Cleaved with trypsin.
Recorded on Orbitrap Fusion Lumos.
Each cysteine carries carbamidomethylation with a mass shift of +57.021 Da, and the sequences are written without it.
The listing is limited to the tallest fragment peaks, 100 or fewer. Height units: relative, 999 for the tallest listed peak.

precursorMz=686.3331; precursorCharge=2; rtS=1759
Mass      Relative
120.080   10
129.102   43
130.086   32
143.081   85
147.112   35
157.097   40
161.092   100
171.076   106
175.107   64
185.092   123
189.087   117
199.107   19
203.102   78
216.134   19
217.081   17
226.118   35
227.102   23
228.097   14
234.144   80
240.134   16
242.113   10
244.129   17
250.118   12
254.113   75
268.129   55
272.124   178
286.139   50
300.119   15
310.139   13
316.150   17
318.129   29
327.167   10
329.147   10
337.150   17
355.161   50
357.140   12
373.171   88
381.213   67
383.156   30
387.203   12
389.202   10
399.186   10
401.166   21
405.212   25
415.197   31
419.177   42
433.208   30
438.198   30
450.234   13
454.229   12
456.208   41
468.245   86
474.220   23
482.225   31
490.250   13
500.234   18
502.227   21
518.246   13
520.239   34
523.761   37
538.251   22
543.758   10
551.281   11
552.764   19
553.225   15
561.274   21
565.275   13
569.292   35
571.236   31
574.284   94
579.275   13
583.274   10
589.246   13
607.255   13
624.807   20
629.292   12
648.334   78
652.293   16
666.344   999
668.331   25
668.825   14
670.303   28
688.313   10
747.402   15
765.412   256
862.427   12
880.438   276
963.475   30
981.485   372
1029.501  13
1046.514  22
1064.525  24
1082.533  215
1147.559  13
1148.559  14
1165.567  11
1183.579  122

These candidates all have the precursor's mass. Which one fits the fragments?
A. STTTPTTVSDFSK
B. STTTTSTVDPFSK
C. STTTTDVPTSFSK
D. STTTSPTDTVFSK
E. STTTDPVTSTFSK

Answer: C
Matched b and y ions stand at 8 for A, 8 for B, 13 for C, 7 for D and 8 for E.

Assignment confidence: confident
What each peak is:
m/z 666.344: y6
m/z 981.485: y9
m/z 880.438: y8
m/z 765.412: y7
m/z 1082.533: y10
m/z 272.124: b3-H2O
m/z 185.092: int TT-H2O
m/z 1183.579: y11
m/z 189.087: b2
m/z 171.076: b2-H2O
m/z 161.092: a2
m/z 373.171: b4-H2O
m/z 468.245: y4
m/z 234.144: y2
m/z 648.334: y6-H2O
m/z 203.102: int TT
m/z 381.213: y3
m/z 175.107: int TT-CO
m/z 268.129: int PTS-H2O
m/z 286.139: int PTS
m/z 129.102: y1-H2O
m/z 419.177: int TTTD
m/z 147.112: y1
m/z 569.292: y5
m/z 520.239: int PTSFS
m/z 130.086: y1-NH3
m/z 963.475: y9-H2O
m/z 433.208: int PTSF
m/z 318.129: int TTD
m/z 1064.525: y10-H2O
m/z 474.220: b5-H2O
m/z 216.134: y2-H2O
m/z 199.107: int PT
m/z 217.081: int TD
m/z 316.150: int TDV
m/z 747.402: y7-H2O
m/z 300.119: int TTD-H2O
m/z 589.246: b6-H2O
m/z 450.234: y4-H2O
m/z 607.255: b6
m/z 862.427: y8-H2O
m/z 551.281: y5-H2O
m/z 1165.567: y11-H2O
m/z 688.313: b7-H2O
m/z 120.080: Imm-F